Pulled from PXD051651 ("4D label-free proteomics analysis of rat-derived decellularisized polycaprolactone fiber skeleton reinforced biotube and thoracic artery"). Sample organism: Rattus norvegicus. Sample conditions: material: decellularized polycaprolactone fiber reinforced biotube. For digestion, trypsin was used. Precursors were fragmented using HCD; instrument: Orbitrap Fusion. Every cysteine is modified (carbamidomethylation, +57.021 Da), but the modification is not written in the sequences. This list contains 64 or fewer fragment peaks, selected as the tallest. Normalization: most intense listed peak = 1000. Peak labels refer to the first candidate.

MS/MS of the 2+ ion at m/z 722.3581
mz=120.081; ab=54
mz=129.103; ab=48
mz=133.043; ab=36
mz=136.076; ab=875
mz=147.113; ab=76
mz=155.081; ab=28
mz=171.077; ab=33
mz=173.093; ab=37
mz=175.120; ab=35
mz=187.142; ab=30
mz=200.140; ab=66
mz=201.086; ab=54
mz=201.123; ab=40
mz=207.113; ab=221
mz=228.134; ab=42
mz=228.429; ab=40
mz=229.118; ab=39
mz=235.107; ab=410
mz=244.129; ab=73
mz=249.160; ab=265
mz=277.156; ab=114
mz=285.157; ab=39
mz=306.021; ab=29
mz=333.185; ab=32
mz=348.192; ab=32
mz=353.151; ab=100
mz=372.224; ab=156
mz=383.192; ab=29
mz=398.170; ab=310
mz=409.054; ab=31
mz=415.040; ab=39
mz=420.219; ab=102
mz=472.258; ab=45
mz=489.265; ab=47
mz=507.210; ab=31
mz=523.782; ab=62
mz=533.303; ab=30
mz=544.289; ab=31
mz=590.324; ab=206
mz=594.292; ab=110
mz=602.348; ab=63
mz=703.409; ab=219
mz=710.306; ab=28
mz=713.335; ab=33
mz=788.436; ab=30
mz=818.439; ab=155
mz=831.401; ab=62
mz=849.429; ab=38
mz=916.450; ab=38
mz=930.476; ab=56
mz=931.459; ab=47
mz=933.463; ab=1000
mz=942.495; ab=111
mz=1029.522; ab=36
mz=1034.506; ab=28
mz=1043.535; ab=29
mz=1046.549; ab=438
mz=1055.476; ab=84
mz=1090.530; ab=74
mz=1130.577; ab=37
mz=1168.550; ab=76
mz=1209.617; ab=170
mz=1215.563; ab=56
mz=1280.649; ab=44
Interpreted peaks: 175.12 y1, 333.19 y3, 420.22 y4, 533.30 y5, 590.32 y6, 703.41 y7, 818.44 y8, 933.46 y9, 1046.55 y10, 523.78 y10²⁺, 1209.62 y11, 1280.65 y12, 235.11 b2, 398.17 b3, 1029.52 y10-NH3, 207.11 a2, 201.12 int IS, 229.12 int LN(+0.98), 249.16 int YL-CO, 277.16 int YL, 348.19 int AYL, 507.21 int YLN(+0.98)D, 136.08 imm(Y)
What it could be:
- YAYLN(+0.98)DIGISSAR [99%]
Molecular formula: C64H98N16O22
Monoisotopic mass: 1442.7042 Da
Bonds covered: 11 of 12
Measured neutral mass: 1442.702 Da
Stretches of unproven order: S11-A12